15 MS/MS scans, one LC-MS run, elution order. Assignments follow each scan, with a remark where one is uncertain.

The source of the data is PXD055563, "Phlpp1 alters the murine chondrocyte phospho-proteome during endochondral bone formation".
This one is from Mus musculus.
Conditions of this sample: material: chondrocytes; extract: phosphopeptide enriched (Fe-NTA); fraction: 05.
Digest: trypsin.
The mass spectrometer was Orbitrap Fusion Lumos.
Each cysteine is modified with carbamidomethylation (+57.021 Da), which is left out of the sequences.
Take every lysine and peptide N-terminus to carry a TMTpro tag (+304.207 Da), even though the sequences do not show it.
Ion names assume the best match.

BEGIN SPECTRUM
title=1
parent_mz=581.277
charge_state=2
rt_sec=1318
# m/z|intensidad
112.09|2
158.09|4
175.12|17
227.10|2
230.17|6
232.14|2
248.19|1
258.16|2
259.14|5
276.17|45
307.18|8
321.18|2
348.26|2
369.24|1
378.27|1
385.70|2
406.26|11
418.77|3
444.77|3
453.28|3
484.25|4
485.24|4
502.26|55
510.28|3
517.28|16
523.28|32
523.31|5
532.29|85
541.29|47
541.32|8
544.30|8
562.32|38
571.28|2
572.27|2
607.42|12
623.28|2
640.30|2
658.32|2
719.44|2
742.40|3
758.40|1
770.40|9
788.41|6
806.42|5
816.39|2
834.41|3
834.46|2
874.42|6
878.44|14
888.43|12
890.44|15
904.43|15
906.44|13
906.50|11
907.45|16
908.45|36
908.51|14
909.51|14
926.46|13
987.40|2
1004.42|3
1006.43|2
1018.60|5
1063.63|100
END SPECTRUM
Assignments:
- 175.12: y(1) +R
- 276.17: y(2) +T
- 502.26: y(4) +PE
- 406.26: b(1) +T
- 158.09: y(1)-NH3
- 258.16: y(2)-H2O
- 259.14: y(2)-NH3
- 484.25: y(4)-H2O
- 485.24: y(4)-NH3
- 571.28: y(5)-H3PO4
- 658.32: y(6)-H3PO4
- 562.32: b(3)-H3PO4
- 788.41: b(5)-H3PO4
- 378.27: a(1)
- 532.29: precursor-H3PO4^2+
- 572.27: precursor-H2O^2+
- 112.09: Imm-R-NH3
Best candidate: TSS(ph)PETR
Confidence: probable
Also possible: TS(ph)SPETR (outside chance)
The doubt is over which residue is modified.
Bonds covered: 4 of 6; Precursor neutral mass: 1160.539 Da

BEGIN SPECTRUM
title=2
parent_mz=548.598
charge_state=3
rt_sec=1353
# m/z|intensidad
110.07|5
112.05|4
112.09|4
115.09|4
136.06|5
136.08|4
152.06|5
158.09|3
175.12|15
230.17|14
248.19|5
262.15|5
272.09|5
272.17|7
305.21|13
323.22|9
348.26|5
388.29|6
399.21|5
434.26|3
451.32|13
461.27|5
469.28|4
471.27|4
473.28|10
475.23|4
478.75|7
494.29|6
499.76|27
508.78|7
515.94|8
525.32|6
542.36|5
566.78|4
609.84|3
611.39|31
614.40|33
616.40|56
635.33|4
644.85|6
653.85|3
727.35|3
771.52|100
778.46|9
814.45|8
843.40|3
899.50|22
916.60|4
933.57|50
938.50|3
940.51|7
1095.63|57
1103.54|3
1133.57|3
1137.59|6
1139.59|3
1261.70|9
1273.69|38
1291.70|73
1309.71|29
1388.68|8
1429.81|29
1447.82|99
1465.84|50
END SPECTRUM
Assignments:
- 175.12: y(1) +R
- 262.15: y(2) +S
- 399.21: y(3) +H
- 499.76: y(5)^2+ +KS(ph)
- 158.09: y(1)-NH3
- 494.29: y(6)-H3PO4^2+
- 461.27: b(2)-H3PO4
- 515.94: precursor-H3PO4^3+
- 110.07: Imm-H
- 112.09: Imm-R-NH3
- 305.21: whole tag
Best candidate: S(ph)SSKS(ph)HSR
Confidence: uncertain
Also possible: SS(ph)SKS(ph)HSR (outside chance); SS(ph)S(ph)KSHSR (outside chance); S(ph)SS(ph)KSHSR (outside chance)
The doubt is over which residue is modified.
Precursor neutral mass: 1642.772 Da

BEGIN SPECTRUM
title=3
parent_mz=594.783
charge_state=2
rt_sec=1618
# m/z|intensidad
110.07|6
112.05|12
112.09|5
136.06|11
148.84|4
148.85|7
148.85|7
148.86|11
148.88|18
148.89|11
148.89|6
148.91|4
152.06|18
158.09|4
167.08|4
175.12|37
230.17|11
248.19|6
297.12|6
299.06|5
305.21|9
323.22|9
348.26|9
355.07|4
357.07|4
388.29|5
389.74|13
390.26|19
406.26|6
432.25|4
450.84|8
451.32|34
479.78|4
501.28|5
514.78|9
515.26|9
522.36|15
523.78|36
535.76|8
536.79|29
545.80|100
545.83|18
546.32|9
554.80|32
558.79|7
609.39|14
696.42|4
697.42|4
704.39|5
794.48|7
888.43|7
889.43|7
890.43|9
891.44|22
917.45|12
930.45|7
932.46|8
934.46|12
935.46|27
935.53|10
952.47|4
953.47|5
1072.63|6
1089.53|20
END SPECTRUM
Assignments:
- 175.12: y(1) +R
- 515.26: y(5)
- 406.26: b(1) +T
- 158.09: y(1)-NH3
- 704.39: b(5)-H3PO4
- 545.80: precursor-H3PO4^2+
- 112.09: Imm-R-NH3
- 305.21: whole tag
Best candidate: TTS(ph)AGPDR
Confidence: uncertain
Also possible: TT(ph)SAGPDR (outside chance)
The doubt is over which residue is modified.
Precursor neutral mass: 1187.551 Da

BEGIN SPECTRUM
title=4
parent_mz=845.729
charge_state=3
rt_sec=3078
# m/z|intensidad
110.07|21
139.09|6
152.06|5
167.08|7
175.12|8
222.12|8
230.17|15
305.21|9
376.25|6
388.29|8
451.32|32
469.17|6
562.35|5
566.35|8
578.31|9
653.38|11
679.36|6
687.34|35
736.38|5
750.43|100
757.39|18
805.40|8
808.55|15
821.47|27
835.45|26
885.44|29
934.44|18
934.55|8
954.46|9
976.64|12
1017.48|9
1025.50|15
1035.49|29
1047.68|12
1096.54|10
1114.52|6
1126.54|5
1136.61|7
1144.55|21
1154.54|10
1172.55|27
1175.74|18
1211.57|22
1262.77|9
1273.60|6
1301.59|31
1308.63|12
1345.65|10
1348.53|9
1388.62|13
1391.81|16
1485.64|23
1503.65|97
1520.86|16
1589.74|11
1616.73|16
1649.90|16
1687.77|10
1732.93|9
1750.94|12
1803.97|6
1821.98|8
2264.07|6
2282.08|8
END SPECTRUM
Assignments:
- 451.32: y(1) +K
- 566.35: y(2) +D
- 653.38: y(3) +S
- 750.43: y(4) +P
- 821.47: y(5) +A
- 934.55: y(6) +L
- 1136.61: y(8) +SD
- 578.31: b(3) +GSE
- 679.36: b(4) +T
- 736.38: b(5) +G
- 805.40: b(6)-H3PO4
- 934.44: b(7)-H3PO4
- 1035.49: b(8)-H3PO4
- 1172.55: b(9)-H3PO4
- 1301.59: b(10)-H3PO4
- 1388.62: b(11)-H3PO4
- 1503.65: b(12)-H3PO4
- 1616.73: b(13)-H3PO4
- 1687.77: b(14)-H3PO4
- 469.17: internal HESD
- 110.07: Imm-H
- 305.21: whole tag
Best candidate: GSETGS(ph)ETHESDLAPSDK
Confidence: probable
Also possible: GSETGSET(ph)HESDLAPSDK (outside chance)
The doubt is over which residue is modified.
Bonds covered: 10 of 17; Precursor neutral mass: 2534.165 Da

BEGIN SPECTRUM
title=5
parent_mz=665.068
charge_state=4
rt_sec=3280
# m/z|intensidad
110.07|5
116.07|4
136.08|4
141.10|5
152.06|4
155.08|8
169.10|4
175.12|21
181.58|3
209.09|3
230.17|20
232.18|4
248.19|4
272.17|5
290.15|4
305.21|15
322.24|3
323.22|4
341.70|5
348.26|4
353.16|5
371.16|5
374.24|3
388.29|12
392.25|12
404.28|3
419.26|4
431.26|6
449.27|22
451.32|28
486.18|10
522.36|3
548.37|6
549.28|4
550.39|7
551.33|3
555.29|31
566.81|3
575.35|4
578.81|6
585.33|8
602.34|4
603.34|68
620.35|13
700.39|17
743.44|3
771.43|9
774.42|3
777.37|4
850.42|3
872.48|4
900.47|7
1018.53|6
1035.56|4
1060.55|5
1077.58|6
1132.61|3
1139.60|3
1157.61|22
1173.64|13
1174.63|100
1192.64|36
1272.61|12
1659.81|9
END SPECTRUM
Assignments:
- 175.12: y(1) +R
- 555.29: y(5)
- 1272.61: y(11)
- 392.25: b(1) +S
- 449.27: b(2) +G
- 603.34: b(4) +PG
- 700.39: b(5) +P
- 771.43: b(6) +A
- 900.47: b(7) +E
- 1077.58: y(10)-H3PO4
- 1174.63: y(11)-H3PO4
- 1659.81: y(16)-H3PO4
- 431.26: b(2)-H2O
- 585.33: b(4)-H2O
- 575.35: a(4)
- 743.44: a(6)
- 872.48: a(7)
- 141.10: internal PA-CO
- 155.08: internal GP
- 169.10: internal PA
- 371.16: internal EPGS
- 486.18: internal PGSED
- 551.33: internal PPLSR
- 305.21: whole tag
Best candidate: SGPGPAEPGSEDPPLSRS(ph)PGPER
Confidence: favoured
Also possible: SGPGPAEPGSEDPPLS(ph)RSPGPER (outside chance)
The doubt is over which residue is modified.
Precursor neutral mass: 2656.243 Da

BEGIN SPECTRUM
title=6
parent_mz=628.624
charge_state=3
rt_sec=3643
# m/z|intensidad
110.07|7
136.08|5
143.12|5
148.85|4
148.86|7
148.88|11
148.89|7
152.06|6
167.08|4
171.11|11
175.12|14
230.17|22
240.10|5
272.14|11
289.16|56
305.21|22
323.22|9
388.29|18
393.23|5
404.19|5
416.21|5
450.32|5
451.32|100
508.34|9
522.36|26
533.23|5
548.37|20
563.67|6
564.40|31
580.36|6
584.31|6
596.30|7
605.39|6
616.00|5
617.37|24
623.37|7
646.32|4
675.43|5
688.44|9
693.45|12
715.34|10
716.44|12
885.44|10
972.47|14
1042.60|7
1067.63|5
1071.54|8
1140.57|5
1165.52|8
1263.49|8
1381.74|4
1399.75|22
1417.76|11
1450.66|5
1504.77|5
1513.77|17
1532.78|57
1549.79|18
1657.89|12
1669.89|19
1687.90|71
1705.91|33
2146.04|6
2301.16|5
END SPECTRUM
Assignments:
- 175.12: y(1) +R
- 289.16: y(2) +N
- 404.19: y(3) +D
- 533.23: y(4) +E
- 646.32: y(5) +L
- 272.14: y(2)-NH3
- 885.44: y(8)-H3PO4
- 972.47: y(9)-H3PO4
- 617.37: b(3)-H3PO4
- 716.44: b(4)-H3PO4
- 1140.57: b(8)-H3PO4
- 305.21: whole tag
Best candidate: RS(ph)SVSGIS(ph)LEDNR
Confidence: outside chance
Also possible: RSS(ph)VSGIS(ph)LEDNR (outside chance); RSSVS(ph)GIS(ph)LEDNR (outside chance); RSS(ph)VS(ph)GISLEDNR (outside chance)
The doubt is over which residue is modified.
Precursor neutral mass: 1882.850 Da

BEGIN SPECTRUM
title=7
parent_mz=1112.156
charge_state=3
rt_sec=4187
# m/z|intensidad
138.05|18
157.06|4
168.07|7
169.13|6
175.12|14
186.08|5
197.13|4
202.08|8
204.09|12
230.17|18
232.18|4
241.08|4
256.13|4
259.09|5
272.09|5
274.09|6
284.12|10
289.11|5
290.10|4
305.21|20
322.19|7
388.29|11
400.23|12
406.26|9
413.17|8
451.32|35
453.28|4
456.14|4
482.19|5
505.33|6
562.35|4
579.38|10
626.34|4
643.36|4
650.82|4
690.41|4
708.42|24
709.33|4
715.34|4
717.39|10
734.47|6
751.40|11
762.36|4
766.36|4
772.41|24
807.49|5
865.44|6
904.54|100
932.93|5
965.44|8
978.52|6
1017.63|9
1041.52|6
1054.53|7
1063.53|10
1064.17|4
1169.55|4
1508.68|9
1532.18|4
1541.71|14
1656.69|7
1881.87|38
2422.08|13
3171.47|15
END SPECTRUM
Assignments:
- 175.12: y(1) +R
- 400.23: y(3) +PQ
- 643.36: y(5) +SR
- 322.19: y(5)^2+
- 772.41: y(6) +E
- 650.82: y(11)^2+
- 715.34: y(12)^2+ +E
- 406.26: b(1) +T
- 505.33: b(2) +V
- 751.40: b(4) +MD
- 865.44: b(6) +GG
- 978.52: b(7) +L
- 626.34: y(5)-NH3
- 1169.55: y(10)-NH3
- 1881.87: y(17)-CH4SO
- 305.21: whole tag
Best candidate: TVMDGGLES(ph)DGPNM(ox)TENGLEDESRPQR
Confidence: favoured
Also possible: TVMDGGLESDGPNM(ox)T(ph)ENGLEDESRPQR (outside chance)
The doubt is over which residue is modified.
Precursor neutral mass: 3333.446 Da

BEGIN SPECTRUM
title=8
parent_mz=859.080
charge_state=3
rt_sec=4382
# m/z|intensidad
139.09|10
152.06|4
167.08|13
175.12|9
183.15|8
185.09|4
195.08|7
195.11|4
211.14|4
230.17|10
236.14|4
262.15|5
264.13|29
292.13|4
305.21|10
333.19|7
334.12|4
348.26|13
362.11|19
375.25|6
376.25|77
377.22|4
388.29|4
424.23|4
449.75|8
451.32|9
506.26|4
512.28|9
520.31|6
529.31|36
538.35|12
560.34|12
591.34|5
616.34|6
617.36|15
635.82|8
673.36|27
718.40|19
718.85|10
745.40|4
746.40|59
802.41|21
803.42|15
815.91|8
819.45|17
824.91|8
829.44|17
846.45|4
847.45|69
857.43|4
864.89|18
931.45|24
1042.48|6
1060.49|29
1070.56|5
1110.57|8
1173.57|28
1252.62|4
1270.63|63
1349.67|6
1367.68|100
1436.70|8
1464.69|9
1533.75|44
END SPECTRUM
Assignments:
- 175.12: y(1) +R
- 262.15: y(2) +S
- 529.31: y(5) +PGL
- 616.34: y(6) +S
- 673.36: y(7) +G
- 802.41: y(8) +E
- 931.45: y(9) +E
- 1060.49: y(10) +E
- 1173.57: y(11) +L
- 1270.63: y(12) +P
- 635.82: y(12)^2+
- 1367.68: y(13) +P
- 864.89: y(16)^2+ +PPS(ph)
- 376.25: b(1) +A
- 560.34: b(3) +PS
- 617.36: b(4) +G
- 746.40: b(5) +E
- 847.45: b(6) +T
- 512.28: y(5)-NH3
- 1042.48: y(10)-H2O
- 1252.62: y(12)-H2O
- 1349.67: y(13)-H2O
- 1436.70: y(14)-H3PO4
- 718.85: y(14)-H3PO4^2+
- 1533.75: y(15)-H3PO4
- 815.91: y(16)-H3PO4^2+
- 829.44: b(6)-H2O
- 1110.57: b(9)-H3PO4
- 348.26: a(1)
- 718.40: a(5)
- 819.45: a(6)
- 167.08: internal PS-H2O
- 183.15: internal PL-CO
- 185.09: internal PS
- 195.11: internal PP
- 211.14: internal PL
- 362.11: internal PPS(ph)
- 305.21: whole tag
Best candidate: APSGETPPS(ph)PPLEEEGSPGLSR
Confidence: secure
Also possible: none in contention
Bonds covered: 16 of 21; Precursor neutral mass: 2574.218 Da

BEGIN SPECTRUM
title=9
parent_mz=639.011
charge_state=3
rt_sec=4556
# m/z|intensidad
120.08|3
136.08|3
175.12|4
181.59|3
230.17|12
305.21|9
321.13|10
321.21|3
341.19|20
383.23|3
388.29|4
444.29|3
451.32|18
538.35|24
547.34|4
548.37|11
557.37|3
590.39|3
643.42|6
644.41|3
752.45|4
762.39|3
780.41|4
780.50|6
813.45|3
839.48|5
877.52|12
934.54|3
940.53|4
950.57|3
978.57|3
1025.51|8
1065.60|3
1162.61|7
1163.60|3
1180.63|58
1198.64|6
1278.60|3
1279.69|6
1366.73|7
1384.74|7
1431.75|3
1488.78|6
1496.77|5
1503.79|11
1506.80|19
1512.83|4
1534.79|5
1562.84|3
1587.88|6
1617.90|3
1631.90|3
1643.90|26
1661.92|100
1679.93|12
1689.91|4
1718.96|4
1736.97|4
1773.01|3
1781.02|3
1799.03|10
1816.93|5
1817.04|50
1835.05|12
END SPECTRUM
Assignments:
- 451.32: y(1) +K
- 538.35: y(2) +S
- 752.45: y(4) +DV
- 839.48: y(5) +S
- 940.53: y(6) +T
- 1278.60: b(8)
- 557.37: b(2)-NH3
- 643.42: b(3)-H2O
- 644.41: b(3)-NH3
- 877.52: b(5)-H3PO4
- 978.57: b(6)-H3PO4
- 1065.60: b(7)-H3PO4
- 1180.63: b(8)-H3PO4
- 1279.69: b(9)-H3PO4
- 1366.73: b(10)-H3PO4
- 120.08: Imm-F
- 305.21: whole tag
Best candidate: RISFS(ph)TSDVSK
Confidence: probable
Also possible: RIS(ph)FSTSDVSK (outside chance)
The doubt is over which residue is modified.
Bonds covered: 6 of 10; Precursor neutral mass: 1914.011 Da

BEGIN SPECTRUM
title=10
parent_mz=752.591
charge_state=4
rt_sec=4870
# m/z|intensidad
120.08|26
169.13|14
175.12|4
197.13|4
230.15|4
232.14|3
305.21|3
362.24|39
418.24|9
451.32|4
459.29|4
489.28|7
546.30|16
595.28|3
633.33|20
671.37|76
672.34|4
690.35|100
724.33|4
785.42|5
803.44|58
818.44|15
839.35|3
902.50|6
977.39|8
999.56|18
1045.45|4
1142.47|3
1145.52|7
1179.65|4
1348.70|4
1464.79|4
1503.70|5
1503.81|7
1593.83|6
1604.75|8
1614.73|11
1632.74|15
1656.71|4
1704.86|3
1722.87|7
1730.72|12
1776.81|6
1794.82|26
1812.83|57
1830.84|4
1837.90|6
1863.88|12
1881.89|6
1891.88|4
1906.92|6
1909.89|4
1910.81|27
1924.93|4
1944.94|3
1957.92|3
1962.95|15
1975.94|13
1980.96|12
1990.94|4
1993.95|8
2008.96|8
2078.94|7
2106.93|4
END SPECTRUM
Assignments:
- 175.12: y(1) +R
- 232.14: y(2) +G
- 418.24: y(4) +SV
- 489.28: y(5) +A
- 546.30: y(6) +G
- 633.33: y(7) +S
- 690.35: y(8) +G
- 803.44: y(9) +L
- 902.50: y(10) +V
- 999.56: y(11) +P
- 362.24: b(1) +G
- 459.29: b(2) +P
- 671.37: b(4) +PD
- 818.44: b(5) +F
- 1730.72: b(12)
- 672.34: y(8)-H2O
- 785.42: y(9)-H2O
- 1179.65: y(13)-H3PO4
- 1464.79: y(15)-H3PO4
- 1593.83: y(16)-H3PO4
- 1722.87: y(17)-H3PO4
- 1837.90: y(18)-H3PO4
- 1924.93: y(19)-H3PO4
- 1503.70: b(11)-H3PO4
- 1632.74: b(12)-H3PO4
- 1910.81: b(14)-H3PO4
- 2106.93: b(16)-H3PO4
- 169.13: internal PV-CO
- 197.13: internal PV
- 120.08: Imm-F
- 305.21: whole tag
Best candidate: GPPDFS(ph)SDEEREPT(ph)PVLGSGASVGR
Confidence: favoured
Also possible: GPPDFSS(ph)DEEREPT(ph)PVLGSGASVGR (outside chance)
The doubt is over which residue is modified.
Precursor neutral mass: 3006.335 Da

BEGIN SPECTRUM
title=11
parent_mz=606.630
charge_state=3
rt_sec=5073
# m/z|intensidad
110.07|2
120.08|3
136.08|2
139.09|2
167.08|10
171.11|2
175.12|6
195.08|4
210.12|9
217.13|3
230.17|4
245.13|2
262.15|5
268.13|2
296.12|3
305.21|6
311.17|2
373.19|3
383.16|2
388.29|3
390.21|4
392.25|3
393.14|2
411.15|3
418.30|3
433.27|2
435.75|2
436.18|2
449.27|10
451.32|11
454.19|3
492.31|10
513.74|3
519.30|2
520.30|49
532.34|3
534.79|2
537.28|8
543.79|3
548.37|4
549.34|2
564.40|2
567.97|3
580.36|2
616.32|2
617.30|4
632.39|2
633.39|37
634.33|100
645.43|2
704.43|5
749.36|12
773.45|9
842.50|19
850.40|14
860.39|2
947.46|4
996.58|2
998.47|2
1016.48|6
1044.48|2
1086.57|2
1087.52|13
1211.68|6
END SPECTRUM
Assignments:
- 175.12: y(1) +R
- 262.15: y(2) +S
- 390.21: y(3) +Q
- 537.28: y(4) +F
- 634.33: y(5) +P
- 749.36: y(6) +D
- 850.40: y(7) +T
- 947.46: y(8) +P
- 392.25: b(1) +S
- 449.27: b(2) +G
- 520.30: b(3) +A
- 633.39: b(4) +L
- 704.43: b(5) +A
- 373.19: y(3)-NH3
- 616.32: y(5)-H2O
- 617.30: y(5)-NH3
- 1016.48: y(9)-H3PO4
- 1087.52: y(10)-H3PO4
- 773.45: b(6)-H3PO4
- 1086.57: b(9)-H3PO4
- 492.31: a(3)
- 217.13: internal PF-CO
- 245.13: internal PF
- 120.08: Imm-F
- 305.21: whole tag
Best candidate: SGALAS(ph)PTDPFQSR
Confidence: secure
Also possible: none in contention
Bonds covered: 13 of 13; Precursor neutral mass: 1816.868 Da

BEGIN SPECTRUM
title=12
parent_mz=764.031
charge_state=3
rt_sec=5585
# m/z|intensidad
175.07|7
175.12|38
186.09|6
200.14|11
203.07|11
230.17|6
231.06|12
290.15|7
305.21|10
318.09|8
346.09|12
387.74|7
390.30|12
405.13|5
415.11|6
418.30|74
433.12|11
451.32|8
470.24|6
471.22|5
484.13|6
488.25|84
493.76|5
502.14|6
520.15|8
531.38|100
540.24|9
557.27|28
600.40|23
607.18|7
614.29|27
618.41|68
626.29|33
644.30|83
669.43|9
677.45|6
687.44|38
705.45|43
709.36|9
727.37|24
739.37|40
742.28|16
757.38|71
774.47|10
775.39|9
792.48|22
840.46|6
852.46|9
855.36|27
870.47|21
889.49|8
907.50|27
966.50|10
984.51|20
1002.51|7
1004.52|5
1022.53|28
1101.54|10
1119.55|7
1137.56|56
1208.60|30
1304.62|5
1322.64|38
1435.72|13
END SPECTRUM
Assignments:
- 175.12: y(1) +R
- 290.15: y(2) +D
- 488.25: y(4) +PT
- 742.28: y(6) +SS(ph)
- 855.36: y(7) +L
- 418.30: b(1) +L
- 531.38: b(2) +L
- 618.41: b(3) +S
- 705.45: b(4) +S
- 792.48: b(5) +S
- 907.50: b(6) +D
- 1022.53: b(7) +D
- 1137.56: b(8) +D
- 1208.60: b(9) +A
- 1322.64: b(10) +N
- 1435.72: b(11) +I
- 470.24: y(4)-H2O
- 471.22: y(4)-NH3
- 557.27: y(5)-H3PO4
- 644.30: y(6)-H3PO4
- 757.38: y(7)-H3PO4
- 870.47: y(8)-H3PO4
- 984.51: y(9)-H3PO4
- 600.40: b(3)-H2O
- 687.44: b(4)-H2O
- 774.47: b(5)-H2O
- 889.49: b(6)-H2O
- 1004.52: b(7)-H2O
- 1119.55: b(8)-H2O
- 1304.62: b(10)-H2O
- 390.30: a(1)
- 677.45: a(4)
- 175.07: internal SS
- 186.09: internal AN
- 203.07: internal SD
- 231.06: internal DD
- 318.09: internal SDD
- 346.09: internal DDD
- 405.13: internal SSDD
- 433.12: internal SDDD
- 305.21: whole tag
Best candidate: LLSSSDDDANILSS(ph)PTDR
Confidence: secure
Also possible: none in contention
Bonds covered: 15 of 17; Precursor neutral mass: 2289.071 Da

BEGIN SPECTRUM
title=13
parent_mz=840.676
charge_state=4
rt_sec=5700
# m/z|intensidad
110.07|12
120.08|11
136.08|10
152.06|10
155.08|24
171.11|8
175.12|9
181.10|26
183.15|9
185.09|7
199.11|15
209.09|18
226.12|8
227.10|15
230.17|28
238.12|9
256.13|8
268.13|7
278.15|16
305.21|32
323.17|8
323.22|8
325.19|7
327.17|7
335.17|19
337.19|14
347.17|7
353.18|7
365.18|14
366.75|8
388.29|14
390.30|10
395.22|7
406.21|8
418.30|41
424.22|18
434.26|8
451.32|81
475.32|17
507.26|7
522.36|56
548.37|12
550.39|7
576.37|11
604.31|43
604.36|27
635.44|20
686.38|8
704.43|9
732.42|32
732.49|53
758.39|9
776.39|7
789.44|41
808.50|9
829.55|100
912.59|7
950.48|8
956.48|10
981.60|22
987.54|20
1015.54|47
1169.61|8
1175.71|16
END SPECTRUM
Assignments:
- 451.32: y(1) +K
- 522.36: y(2) +A
- 635.44: y(3) +L
- 732.49: y(4) +P
- 366.75: y(4)^2+
- 829.55: y(5) +P
- 418.30: b(1) +L
- 475.32: b(2) +G
- 604.36: b(3) +E
- 732.42: b(4) +Q
- 789.44: b(5) +G
- 1015.54: b(7) +PE
- 1169.61: b(9) +PG
- 912.59: y(6)-H3PO4
- 390.30: a(1)
- 576.37: a(3)
- 704.43: a(4)
- 987.54: a(7)
- 155.08: internal GP
- 171.11: internal PT-CO
- 181.10: internal PT-H2O
- 185.09: internal PS
- 199.11: internal PT
- 209.09: internal PE-H2O
- 226.12: internal PQ
- 227.10: internal PE
- 238.12: internal GPT-H2O
- 256.13: internal GPT
- 323.17: internal PPQ
- 327.17: internal PQT
- 353.18: internal PGPT
- 424.22: internal TPPQ
- 305.21: whole tag
Best candidate: LGEQGPEPGPTPPQTPT(ph)PPST(ph)PPLAK
Confidence: outside chance
Also possible: LGEQGPEPGPT(ph)PPQTPTPPST(ph)PPLAK (outside chance); LGEQGPEPGPTPPQT(ph)PTPPST(ph)PPLAK (outside chance); LGEQGPEPGPT(ph)PPQT(ph)PTPPSTPPLAK (outside chance)
The doubt is over which residue is modified.
Precursor neutral mass: 3358.675 Da

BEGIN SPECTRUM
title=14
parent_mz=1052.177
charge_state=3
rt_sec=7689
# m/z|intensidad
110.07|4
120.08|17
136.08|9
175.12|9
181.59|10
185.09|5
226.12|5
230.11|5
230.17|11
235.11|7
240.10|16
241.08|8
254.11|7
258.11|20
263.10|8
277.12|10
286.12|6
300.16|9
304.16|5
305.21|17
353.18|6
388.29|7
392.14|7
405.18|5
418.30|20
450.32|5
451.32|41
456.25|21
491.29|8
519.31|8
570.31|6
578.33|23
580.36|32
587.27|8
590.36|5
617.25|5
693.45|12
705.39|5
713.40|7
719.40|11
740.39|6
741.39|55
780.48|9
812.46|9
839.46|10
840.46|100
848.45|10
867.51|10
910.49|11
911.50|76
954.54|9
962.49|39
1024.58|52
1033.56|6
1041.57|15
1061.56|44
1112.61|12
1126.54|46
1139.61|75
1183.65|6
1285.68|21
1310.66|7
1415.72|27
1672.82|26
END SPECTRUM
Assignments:
- 175.12: y(1) +R
- 304.16: y(2) +E
- 491.29: b(1) +W
- 590.36: b(2) +V
- 719.40: b(3) +E
- 848.45: b(4) +E
- 962.49: b(5) +N
- 1061.56: b(6) +V
- 617.25: y(5)-H3PO4
- 1126.54: y(10)-H3PO4
- 1310.66: y(12)-H3PO4
- 1033.56: a(6)
- 305.21: whole tag
Best candidate: WVEENVPSSVTDVALPALLDS(ph)DEER
Confidence: probable
Also possible: none in contention
Bonds covered: 8 of 24; Precursor neutral mass: 3153.509 Da

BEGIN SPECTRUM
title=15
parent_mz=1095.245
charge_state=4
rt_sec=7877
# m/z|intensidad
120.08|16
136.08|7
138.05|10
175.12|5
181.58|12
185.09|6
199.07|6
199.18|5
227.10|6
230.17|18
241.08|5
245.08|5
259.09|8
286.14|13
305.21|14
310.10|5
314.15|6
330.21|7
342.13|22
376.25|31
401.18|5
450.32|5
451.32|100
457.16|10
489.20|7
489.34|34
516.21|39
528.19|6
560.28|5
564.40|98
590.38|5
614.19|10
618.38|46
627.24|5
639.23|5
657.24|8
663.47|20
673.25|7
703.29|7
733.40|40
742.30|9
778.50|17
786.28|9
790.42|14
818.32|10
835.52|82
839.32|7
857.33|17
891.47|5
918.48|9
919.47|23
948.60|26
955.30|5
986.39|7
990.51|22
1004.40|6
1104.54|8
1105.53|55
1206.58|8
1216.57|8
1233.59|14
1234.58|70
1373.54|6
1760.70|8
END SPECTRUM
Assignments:
- 451.32: y(1) +K
- 564.40: y(2) +L
- 663.47: y(3) +V
- 778.50: y(4) +D
- 835.52: y(5) +G
- 948.60: y(6) +L
- 376.25: b(1) +A
- 489.34: b(2) +L
- 618.38: b(3) +E
- 918.48: b(6) +NGE
- 1104.54: b(8) +AD
- 1233.59: b(9) +E
- 1216.57: b(9)-NH3
- 590.38: a(3)
- 227.10: internal EP
- 241.08: internal EE-H2O
- 245.08: internal DE
- 259.09: internal EE
- 286.14: internal LGD
- 342.13: internal DEP
- 457.16: internal DPED
- 489.20: internal PEDF
- 703.29: internal PEDFVD
- 120.08: Imm-F
- 305.21: whole tag
Best candidate: ALENGEADEPS(ph)FS(ph)DPEDFVDDVSEEELLGDVLK
Confidence: uncertain
Also possible: ALENGEADEPS(ph)FSDPEDFVDDVS(ph)EEELLGDVLK (outside chance); ALENGEADEPSFS(ph)DPEDFVDDVS(ph)EEELLGDVLK (outside chance)
The doubt is over which residue is modified.
Precursor neutral mass: 4376.951 Da